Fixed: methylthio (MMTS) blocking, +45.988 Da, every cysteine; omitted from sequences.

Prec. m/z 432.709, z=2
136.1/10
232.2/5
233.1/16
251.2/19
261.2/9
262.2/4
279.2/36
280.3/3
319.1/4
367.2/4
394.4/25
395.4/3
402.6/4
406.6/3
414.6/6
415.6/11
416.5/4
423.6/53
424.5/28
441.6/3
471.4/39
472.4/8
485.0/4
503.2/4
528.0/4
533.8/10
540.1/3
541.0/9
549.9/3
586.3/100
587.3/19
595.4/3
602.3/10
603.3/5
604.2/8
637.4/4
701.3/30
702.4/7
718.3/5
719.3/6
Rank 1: YDDPLNK (0.99)
Modifications: none
Chemical formula: C38H57N9O14
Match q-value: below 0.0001
Protein match: Malic enzyme (BEMITA_LOCUS8303, A0A9P0F2S2)
Location: 72-78
Observed mass: 863.403 Da
Order not shown by the fragments: P4-L5
Matched peaks: 251.2 -> a2 | 261.2 -> y2 | 279.2 -> b2 | 394.4 -> b3 | 395.4 -> b3 M+1 | 423.6 -> parent-H2O++ | 471.4 -> y4 | 472.4 -> y4 M+1 | 586.3 -> y5 | 587.3 -> y5 M+1 | 604.2 -> b5 | 701.3 -> y6 | 702.4 -> y6 M+1 | 718.3 -> b6

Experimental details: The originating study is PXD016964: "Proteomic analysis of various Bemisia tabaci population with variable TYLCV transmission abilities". Sample source (organism): Bemisia tabaci. Whole-body proteomes of nine laboratory-reared whitefly populations from two cryptic species (MEAM1 and MED) differing in their ability to transmit Tomato yellow leaf curl virus were compared. The aim was to find insect and bacterial symbiont proteins associated with efficient virus transmission, with three biological and three technical replicates per population. The sample: material: whole adult insects; medium: cotton seedlings. Digestion protease: trypsin. Instrument used: LTQ Orbitrap Velos. The fragment scans are low resolution (about ±0.5 m/z).